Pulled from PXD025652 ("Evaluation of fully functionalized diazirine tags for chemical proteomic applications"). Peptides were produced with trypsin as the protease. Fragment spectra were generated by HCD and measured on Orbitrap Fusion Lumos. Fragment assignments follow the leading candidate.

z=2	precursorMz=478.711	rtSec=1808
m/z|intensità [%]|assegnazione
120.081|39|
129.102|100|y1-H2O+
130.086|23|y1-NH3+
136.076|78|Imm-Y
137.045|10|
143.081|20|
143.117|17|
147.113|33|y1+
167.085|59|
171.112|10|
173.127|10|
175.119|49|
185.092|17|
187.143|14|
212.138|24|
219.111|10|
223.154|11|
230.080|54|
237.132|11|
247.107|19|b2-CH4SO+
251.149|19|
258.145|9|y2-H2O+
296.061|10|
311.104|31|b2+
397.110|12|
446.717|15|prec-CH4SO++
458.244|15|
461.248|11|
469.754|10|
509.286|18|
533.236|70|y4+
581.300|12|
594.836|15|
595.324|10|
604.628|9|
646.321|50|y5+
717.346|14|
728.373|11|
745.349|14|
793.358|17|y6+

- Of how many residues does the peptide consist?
  Residues: 7.

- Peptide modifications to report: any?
  Yes, it carries oxidation on M2 and carbamidomethylation on C5.

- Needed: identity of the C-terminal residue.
  K, lysine.

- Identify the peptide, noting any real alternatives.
  - YM[Oxidation]IPC[Carbamidomethyl]EK (99%)